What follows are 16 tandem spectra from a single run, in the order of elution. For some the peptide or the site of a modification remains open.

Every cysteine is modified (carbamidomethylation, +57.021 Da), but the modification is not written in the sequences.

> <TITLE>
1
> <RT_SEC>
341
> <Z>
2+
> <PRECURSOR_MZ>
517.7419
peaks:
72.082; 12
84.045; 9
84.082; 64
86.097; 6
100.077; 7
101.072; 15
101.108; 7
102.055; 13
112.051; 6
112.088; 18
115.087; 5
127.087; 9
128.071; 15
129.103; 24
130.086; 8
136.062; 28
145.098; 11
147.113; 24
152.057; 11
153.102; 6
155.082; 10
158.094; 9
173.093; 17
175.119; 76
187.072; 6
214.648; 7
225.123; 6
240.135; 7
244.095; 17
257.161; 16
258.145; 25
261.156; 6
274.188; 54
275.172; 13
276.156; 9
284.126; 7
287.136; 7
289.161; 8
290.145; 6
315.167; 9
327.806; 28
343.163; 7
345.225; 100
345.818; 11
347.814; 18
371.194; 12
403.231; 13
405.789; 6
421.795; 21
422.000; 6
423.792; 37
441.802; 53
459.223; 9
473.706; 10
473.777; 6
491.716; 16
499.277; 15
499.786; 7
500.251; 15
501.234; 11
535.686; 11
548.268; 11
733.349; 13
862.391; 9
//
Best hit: ATEGQGSEQK
P(correct): 0.90
Protein match: Antithrombin-III (SERPINC1, P41361)
Order not shown by the fragments: A1-T2, G4-Q5, G6-E8
Peak annotations: 147.113 y1, 275.172 y2, 548.268 y5, 733.349 y7, 862.391 y8, 173.093 b2, 129.103 y1-H2O, 130.086 y1-NH3, 257.161 y2-H2O, 258.145 y2-NH3, 473.706 y9-NH3++, 155.082 b2-H2O, 284.126 b3-H2O, 145.098 a2, 84.045 imm. E-H2O, 84.082 imm. K-NH3, 101.072 imm. Q, 101.108 imm. K, 102.055 imm. E

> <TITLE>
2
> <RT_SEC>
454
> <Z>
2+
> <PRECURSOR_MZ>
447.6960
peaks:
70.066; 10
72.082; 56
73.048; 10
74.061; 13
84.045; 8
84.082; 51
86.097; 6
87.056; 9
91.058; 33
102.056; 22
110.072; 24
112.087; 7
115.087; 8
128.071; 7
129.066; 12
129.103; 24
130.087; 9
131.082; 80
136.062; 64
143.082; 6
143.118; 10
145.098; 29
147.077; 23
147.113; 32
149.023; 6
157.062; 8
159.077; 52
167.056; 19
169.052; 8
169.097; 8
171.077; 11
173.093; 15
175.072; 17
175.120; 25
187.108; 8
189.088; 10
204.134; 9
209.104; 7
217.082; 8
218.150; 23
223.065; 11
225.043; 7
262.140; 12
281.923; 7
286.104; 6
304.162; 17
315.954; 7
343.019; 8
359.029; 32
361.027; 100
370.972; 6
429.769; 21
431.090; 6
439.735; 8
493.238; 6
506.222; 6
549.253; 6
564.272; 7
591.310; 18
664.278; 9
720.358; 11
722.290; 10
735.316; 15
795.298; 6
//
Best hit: SAADDSEAK with an M+1 precursor
P(correct): 0.80
Peak annotations: 147.113 y1, 218.150 y2, 549.253 y5, 664.278 y6, 735.316 y7, 159.077 b2, 129.103 y1-H2O, 130.087 y1-NH3, 209.104 y4-NH3++, 131.082 a2, 84.045 imm. E-H2O, 84.082 imm. K-NH3, 102.056 imm. E

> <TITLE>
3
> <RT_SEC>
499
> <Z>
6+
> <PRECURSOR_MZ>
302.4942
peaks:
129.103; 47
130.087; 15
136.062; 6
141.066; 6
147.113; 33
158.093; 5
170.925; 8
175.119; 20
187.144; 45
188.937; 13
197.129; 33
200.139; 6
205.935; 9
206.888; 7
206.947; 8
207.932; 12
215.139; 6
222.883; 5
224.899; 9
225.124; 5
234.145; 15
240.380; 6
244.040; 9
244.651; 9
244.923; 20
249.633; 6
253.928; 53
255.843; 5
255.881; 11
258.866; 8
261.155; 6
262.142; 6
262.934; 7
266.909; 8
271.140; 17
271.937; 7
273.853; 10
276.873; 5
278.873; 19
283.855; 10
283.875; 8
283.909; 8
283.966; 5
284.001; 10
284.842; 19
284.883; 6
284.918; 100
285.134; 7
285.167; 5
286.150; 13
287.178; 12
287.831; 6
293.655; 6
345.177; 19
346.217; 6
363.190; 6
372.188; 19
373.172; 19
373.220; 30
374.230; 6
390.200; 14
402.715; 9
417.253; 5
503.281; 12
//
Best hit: unidentified

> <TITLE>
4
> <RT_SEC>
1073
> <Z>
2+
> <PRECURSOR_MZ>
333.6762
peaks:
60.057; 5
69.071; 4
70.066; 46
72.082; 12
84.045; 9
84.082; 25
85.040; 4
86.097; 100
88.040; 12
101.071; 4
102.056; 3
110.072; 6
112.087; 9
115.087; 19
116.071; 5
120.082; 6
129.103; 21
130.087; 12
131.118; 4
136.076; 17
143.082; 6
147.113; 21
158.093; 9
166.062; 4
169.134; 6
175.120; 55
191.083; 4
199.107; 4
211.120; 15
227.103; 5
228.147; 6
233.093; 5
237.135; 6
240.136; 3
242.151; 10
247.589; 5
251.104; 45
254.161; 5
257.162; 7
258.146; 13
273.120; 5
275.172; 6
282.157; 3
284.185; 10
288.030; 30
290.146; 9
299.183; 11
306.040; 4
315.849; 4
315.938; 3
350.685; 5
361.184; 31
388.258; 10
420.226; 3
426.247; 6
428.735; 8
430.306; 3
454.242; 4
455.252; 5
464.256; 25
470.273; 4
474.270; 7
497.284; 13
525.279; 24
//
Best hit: unidentified

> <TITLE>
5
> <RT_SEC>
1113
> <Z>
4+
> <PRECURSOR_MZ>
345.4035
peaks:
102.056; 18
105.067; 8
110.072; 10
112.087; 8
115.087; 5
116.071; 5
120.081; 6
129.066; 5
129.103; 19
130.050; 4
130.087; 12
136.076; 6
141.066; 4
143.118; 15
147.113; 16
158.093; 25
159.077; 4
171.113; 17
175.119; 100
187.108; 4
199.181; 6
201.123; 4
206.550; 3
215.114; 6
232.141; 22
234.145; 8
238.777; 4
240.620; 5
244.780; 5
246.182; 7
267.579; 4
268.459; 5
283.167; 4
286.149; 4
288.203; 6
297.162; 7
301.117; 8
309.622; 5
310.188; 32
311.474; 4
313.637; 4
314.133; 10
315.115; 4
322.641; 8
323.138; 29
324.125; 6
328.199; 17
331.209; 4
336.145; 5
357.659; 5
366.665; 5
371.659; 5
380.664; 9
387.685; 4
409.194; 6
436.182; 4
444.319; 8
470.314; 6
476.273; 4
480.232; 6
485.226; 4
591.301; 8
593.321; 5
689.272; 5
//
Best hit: no peptide assigned

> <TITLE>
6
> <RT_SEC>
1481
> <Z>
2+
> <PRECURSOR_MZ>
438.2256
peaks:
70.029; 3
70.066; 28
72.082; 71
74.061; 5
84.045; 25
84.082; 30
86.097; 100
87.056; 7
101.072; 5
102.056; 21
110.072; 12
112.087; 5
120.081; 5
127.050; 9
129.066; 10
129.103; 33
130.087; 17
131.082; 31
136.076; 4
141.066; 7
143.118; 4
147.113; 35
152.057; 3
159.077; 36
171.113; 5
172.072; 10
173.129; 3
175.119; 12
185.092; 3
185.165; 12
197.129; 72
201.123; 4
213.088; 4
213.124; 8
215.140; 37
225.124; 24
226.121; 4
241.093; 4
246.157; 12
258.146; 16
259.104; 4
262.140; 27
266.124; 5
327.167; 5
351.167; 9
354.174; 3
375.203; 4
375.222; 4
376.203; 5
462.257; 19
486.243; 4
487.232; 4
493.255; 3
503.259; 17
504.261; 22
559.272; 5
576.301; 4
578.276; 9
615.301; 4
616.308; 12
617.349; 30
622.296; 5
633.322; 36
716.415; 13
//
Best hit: ELGNSLDK
P(correct): 0.98
Protein match: U4/U6 small nuclear ribonucleoprotein Prp31 (PRPF31, Q8WWY3)
Order not shown by the fragments: E1-L2
Peak annotations: 147.113 y1, 262.140 y2, 375.222 y3, 462.257 y4, 576.301 y5, 633.322 y6, 129.103 y1-H2O, 130.087 y1-NH3, 559.272 y5-NH3, 225.124 b2-H2O, 102.056 a1, 215.140 a2, 241.093 GNS-H2O internal, 259.104 GNS internal, 84.045 imm. E-H2O, 84.082 imm. K-NH3, 86.097 imm. L/I, 87.056 imm. N

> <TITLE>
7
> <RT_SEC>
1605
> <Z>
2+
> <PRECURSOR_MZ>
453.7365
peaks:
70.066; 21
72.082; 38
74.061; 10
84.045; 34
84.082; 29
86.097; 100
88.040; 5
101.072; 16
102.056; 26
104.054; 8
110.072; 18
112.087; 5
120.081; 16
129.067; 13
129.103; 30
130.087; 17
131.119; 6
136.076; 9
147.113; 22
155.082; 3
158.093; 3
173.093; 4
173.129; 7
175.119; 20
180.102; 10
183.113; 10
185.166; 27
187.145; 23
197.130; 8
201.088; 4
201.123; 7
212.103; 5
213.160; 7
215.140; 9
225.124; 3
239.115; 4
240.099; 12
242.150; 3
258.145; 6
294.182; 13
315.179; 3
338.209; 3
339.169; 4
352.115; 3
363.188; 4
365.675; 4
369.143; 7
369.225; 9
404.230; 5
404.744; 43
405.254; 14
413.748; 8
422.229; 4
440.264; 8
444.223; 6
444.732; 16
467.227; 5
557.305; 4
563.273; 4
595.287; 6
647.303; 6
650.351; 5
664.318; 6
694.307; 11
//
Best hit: LVMAESEK
P(correct): 0.40
Close rivals: QQEVQFK [0.30]
Peak annotations (best match): 147.113 y1, 363.188 y3, 563.273 y5, 694.307 y6, 213.160 b2, 129.103 y1-H2O, 130.087 y1-NH3, 258.145 y2-H2O, 185.166 a2, 444.732 prec-H2O++, 72.082 imm. V, 84.045 imm. E-H2O, 84.082 imm. K-NH3, 86.097 imm. L/I, 102.056 imm. E, 104.054 imm. M

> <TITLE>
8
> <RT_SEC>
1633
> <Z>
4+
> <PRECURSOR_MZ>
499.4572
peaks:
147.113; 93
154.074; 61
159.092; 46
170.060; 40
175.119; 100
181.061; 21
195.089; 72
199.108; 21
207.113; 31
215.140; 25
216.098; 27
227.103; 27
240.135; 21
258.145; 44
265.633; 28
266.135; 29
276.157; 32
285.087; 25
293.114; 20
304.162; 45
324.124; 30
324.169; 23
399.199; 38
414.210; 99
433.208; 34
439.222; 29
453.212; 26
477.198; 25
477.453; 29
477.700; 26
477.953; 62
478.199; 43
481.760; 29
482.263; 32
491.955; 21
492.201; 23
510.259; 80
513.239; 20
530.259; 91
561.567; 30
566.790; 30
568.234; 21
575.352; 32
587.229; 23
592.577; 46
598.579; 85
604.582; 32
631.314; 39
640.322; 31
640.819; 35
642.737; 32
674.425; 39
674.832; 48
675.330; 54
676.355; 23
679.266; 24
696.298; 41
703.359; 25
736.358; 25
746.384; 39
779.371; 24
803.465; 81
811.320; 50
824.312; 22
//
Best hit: none found

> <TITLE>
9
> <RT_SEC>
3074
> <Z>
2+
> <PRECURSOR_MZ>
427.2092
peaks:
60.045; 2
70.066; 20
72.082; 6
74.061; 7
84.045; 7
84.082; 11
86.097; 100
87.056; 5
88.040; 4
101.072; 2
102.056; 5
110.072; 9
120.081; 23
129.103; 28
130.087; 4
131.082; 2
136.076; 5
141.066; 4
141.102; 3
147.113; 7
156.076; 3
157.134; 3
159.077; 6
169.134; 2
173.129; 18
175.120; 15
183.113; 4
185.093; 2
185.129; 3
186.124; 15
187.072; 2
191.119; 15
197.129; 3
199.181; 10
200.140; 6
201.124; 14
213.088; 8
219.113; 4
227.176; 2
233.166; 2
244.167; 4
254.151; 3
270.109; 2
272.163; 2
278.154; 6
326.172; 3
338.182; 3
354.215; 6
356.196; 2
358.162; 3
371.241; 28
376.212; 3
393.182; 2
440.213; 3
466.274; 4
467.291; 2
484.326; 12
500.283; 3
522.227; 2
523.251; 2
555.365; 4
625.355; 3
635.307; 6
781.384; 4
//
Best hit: AFLEDMK
P(correct): 0.85
Protein match: THUMP domain-containing protein 1 (THUMPD1, Q9NXG2)
Order not shown by the fragments: A1-F2
Peak annotations: 147.113 y1, 278.154 y2, 393.182 y3, 522.227 y4, 635.307 y5, 219.113 b2, 129.103 y1-H2O, 130.087 y1-NH3, 191.119 a2, 358.162 LED internal, 84.045 imm. E-H2O, 84.082 imm. K-NH3, 86.097 imm. L/I, 88.040 imm. D, 102.056 imm. E, 120.081 imm. F

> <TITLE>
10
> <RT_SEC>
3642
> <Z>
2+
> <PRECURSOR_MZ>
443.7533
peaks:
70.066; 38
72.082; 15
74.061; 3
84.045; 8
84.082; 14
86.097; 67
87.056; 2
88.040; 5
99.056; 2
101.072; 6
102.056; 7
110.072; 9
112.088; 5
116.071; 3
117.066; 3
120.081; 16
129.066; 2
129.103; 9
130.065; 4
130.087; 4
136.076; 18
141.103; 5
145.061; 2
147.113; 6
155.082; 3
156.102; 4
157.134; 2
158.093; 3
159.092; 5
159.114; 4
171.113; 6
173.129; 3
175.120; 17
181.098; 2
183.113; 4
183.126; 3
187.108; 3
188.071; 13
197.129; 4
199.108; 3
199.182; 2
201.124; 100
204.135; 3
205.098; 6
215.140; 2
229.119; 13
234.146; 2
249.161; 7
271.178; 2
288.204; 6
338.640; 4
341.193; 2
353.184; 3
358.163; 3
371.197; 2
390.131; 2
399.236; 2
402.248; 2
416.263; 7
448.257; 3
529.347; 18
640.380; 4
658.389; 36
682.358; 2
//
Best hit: DIELQIR
P(correct): 0.80
Peak annotations: 175.120 y1, 288.204 y2, 416.263 y3, 529.347 y4, 658.389 y5, 229.119 b2, 358.163 b3, 158.093 y1-NH3, 271.178 y2-NH3, 399.236 y3-NH3, 640.380 y5-H2O, 88.040 a1, 201.124 a2, 353.184 ELQ-H2O internal, 371.197 ELQ internal, 84.045 imm. E-H2O, 86.097 imm. L/I, 101.072 imm. Q, 102.056 imm. E, 112.088 imm. R-NH3

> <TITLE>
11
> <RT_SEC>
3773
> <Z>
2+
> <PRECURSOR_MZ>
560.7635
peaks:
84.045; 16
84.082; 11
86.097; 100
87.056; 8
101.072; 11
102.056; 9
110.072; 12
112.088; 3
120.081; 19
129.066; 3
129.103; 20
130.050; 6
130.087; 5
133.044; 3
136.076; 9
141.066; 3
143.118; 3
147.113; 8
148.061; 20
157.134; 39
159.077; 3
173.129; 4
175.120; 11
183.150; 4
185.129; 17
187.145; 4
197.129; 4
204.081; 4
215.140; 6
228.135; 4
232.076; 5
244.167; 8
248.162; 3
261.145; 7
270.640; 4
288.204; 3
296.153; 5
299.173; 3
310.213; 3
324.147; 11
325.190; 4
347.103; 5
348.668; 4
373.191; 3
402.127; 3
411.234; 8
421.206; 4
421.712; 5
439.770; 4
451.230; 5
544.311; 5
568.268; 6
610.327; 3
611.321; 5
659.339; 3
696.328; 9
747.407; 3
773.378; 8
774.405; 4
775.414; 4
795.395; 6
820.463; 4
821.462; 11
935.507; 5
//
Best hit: unassigned

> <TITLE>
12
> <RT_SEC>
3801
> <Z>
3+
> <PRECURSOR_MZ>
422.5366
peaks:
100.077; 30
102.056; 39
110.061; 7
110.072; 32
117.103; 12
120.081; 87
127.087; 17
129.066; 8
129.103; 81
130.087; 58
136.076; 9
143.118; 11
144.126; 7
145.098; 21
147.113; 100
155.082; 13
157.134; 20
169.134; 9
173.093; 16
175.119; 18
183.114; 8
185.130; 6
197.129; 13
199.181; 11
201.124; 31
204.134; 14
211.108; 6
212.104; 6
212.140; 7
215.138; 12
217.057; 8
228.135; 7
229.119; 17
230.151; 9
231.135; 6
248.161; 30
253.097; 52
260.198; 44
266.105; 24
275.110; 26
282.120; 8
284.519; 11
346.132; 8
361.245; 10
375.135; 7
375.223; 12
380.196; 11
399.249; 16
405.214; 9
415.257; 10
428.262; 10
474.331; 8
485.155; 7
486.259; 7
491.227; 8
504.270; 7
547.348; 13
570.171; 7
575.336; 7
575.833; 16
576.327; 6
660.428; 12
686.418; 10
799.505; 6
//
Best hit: no reliable match

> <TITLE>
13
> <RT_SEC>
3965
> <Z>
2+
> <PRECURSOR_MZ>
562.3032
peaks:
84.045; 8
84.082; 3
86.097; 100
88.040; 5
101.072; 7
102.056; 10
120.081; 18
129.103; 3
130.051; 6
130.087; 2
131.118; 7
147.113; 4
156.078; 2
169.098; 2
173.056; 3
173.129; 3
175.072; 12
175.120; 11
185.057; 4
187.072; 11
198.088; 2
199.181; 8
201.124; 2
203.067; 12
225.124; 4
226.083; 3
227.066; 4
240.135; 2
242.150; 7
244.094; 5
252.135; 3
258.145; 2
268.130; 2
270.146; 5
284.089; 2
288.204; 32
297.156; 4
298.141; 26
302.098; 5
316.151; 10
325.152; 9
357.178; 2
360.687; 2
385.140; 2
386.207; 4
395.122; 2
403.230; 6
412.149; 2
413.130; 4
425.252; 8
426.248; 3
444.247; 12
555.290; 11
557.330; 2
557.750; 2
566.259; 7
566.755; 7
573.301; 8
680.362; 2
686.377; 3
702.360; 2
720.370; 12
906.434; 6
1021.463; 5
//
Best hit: no peptide assigned

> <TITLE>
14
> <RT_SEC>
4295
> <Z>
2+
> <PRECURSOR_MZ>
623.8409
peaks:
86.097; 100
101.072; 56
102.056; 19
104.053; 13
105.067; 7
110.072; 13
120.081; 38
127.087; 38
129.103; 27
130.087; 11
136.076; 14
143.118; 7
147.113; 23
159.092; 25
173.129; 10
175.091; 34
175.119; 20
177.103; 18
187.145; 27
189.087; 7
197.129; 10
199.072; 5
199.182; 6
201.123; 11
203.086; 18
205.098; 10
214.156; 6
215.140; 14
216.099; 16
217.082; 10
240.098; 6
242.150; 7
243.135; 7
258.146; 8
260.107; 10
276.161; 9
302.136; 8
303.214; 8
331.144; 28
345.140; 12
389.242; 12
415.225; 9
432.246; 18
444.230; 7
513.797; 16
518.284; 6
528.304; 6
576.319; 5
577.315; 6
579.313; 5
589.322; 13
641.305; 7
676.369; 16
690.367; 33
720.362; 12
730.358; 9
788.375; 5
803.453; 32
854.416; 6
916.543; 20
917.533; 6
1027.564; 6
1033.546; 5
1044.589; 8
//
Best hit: SQEIIPFPSTK
P(correct): 0.80
Peak annotations: 147.113 y1, 432.246 y4, 579.313 y5, 676.369 y6, 216.099 b2, 345.140 b3, 129.103 y1-H2O, 130.087 y1-NH3, 415.225 y4-NH3, 199.072 b2-NH3, 86.097 imm. L/I, 101.072 imm. Q, 102.056 imm. E, 120.081 imm. F

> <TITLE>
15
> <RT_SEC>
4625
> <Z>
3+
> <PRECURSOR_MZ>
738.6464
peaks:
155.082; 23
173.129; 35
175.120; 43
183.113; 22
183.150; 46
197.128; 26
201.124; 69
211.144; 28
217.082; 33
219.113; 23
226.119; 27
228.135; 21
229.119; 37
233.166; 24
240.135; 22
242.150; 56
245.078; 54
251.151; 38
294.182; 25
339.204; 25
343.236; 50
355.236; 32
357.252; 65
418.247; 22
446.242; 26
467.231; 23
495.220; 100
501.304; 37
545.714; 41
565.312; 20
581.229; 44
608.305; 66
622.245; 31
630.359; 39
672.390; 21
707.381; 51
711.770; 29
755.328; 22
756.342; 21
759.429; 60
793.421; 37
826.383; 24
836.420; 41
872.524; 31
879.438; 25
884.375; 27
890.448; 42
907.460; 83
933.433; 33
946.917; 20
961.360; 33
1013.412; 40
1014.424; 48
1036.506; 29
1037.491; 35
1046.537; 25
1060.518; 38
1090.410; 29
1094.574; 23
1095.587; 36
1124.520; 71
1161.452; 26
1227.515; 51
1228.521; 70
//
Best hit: no reliable match

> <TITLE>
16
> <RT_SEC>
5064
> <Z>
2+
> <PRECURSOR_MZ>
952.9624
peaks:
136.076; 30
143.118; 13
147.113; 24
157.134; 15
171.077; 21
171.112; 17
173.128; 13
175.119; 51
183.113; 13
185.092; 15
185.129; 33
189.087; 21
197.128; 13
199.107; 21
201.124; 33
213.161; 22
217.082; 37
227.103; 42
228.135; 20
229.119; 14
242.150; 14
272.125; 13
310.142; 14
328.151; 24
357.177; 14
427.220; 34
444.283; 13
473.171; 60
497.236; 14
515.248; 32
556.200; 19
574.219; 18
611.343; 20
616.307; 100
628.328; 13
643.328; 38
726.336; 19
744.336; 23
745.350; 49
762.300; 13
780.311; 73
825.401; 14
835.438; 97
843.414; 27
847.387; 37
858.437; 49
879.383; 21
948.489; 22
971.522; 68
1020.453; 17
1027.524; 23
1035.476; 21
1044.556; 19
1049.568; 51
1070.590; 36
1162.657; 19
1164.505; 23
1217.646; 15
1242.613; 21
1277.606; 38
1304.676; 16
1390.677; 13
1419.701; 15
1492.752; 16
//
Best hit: LGADEDSFVILEPETNR
P(correct): 0.99
Protein match: Claspin (CLSPN, Q9HAW4)
Order not shown by the fragments: L1-G2, P13-N16
Peak annotations: 175.119 y1, 616.307 y5, 745.350 y6, 858.437 y7, 971.522 y8, 1070.590 y9, 1217.646 y10, 1304.676 y11, 1419.701 y12, 171.112 b2, 242.150 b3, 357.177 b4, 143.118 a2, 310.142 PET-H2O internal, 328.151 PET internal

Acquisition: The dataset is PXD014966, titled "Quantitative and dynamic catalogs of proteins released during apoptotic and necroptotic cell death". The sample comes from Homo sapiens. Urea denaturation and sonication, DTT reduction, iodoacetamide alkylation, LysC/trypsin overnight digestion, C18 StageTip cleanup; label-free LC-MS/MS on Orbitrap instruments. Experimental condition: time: 7 h; method: label-free. The digestion used trypsin. Fragmentation: HCD.